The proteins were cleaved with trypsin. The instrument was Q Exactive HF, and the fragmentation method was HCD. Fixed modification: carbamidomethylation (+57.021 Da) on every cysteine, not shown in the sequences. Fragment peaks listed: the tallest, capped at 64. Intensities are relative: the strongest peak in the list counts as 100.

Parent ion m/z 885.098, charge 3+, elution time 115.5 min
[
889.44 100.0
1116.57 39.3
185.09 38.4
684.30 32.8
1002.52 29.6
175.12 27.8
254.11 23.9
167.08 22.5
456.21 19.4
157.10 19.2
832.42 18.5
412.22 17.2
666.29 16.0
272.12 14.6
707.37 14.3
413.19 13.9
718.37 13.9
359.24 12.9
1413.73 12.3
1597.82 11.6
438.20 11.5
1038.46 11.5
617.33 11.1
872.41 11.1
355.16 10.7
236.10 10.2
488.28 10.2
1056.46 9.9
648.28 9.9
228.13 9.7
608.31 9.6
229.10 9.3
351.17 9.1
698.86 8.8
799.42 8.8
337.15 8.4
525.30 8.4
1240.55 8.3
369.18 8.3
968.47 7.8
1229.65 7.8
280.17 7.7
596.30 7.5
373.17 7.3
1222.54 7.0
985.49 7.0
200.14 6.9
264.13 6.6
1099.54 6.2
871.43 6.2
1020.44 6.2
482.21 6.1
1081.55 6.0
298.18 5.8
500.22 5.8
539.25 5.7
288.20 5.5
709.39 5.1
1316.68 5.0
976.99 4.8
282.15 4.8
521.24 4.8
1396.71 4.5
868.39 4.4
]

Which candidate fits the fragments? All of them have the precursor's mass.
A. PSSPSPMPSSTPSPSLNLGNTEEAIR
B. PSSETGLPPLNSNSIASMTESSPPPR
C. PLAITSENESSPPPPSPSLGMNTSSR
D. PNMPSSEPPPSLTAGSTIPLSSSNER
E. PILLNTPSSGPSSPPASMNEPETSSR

A, peptide PSSPSPMPSSTPSPSLNLGNTEEAIR.

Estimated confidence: very strong
Peaks accounted for: 175.12: y1, 288.20: y2, 359.24: y3, 488.28: y4, 617.33: y5, 718.37: y6, 832.42: y7, 889.44: y8, 1002.52: y9, 1116.57: y10, 1229.65: y11, 1316.68: y12, 1413.73: y13, 707.37: y13^2, 1597.82: y15, 799.42: y15^2, 985.49: y19^2, 1099.54: y21^2, 185.09: b2, 272.12: b3, 369.18: b4, 456.21: b5, 684.30: b7, 868.39: b9, 1056.46: b11, 1240.55: b13, 871.43: y8-H2O, 872.41: y8-NH3, 1396.71: y13-NH3, 698.86: y13-NH3^2, 976.99: y19-NH3^2, 167.08: b2-H2O, 254.11: b3-H2O, 351.17: b4-H2O, 438.20: b5-H2O, 666.29: b7-H2O, 1038.46: b11-H2O, 1222.54: b13-H2O, 157.10: a2, 200.14: int LN-CO, 228.13: int LN, 229.10: int PM, 264.13: int PSP-H2O, 280.17: int PSL-H2O, 282.15: int PSP, 298.18: int PSL, 373.17: int PSST, 412.22: int PSLN, 413.19: int PSPM, 500.22: int PMPSS, 525.30: int PSLNL, 596.30: int PSPSLN